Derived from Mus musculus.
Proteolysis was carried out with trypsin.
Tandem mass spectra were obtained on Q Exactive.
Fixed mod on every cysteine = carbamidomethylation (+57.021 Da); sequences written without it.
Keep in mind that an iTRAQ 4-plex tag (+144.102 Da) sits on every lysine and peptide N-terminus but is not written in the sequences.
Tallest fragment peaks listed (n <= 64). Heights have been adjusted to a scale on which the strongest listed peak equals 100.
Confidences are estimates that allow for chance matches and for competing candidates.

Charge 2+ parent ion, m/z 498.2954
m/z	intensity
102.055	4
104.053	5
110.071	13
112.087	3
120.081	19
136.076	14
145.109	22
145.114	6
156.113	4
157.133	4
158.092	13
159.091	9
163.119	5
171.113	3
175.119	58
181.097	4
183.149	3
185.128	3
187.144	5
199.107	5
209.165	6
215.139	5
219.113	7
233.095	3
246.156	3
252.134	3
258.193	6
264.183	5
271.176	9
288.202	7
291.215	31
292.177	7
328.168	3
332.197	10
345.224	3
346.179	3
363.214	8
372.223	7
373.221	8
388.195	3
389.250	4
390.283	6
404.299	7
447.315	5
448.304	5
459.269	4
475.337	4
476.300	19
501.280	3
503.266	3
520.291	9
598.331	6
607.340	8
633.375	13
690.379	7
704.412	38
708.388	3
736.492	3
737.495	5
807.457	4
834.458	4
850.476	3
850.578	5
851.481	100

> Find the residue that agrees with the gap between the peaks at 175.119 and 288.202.
A residue mass of 113.084, that of leucine or isoleucine (L/I), matches the observed gap of 113.083.

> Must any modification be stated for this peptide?
No, none.

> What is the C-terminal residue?
Arginine, symbol R.

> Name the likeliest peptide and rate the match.
1. FALMTLR, probability 99%

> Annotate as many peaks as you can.
175.119 y1 | 288.202 y2 | 389.250 y3 | 520.291 y4 | 633.375 y5 | 704.412 y6 | 292.177 b1 | 363.214 b2 | 476.300 b3 | 607.340 b4 | 708.388 b5 | 158.092 y1-NH3 | 271.176 y2-NH3 | 372.223 y3-NH3 | 503.266 y4-NH3 | 252.134 y4-NH3 2+ | 690.379 b5-H2O | 264.183 a1 | 448.304 a3 | 157.133 int AL-CO | 185.128 int AL | 187.144 int TL-CO | 215.139 int TL | 233.095 int MT | 328.168 int LMT-H2O | 346.179 int LMT | 104.053 immonium M | 112.087 immonium R-NH3 | 120.081 immonium F | 145.109 whole tag

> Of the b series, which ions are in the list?
b1, b2, b3, b4 and b5.

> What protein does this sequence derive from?
Cytochrome P450 2J6 (Cyp2j6, O54750), residues 140 to 146; the same sequence is also encoded elsewhere (other genes: 2).

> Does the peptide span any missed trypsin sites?
No missed sites.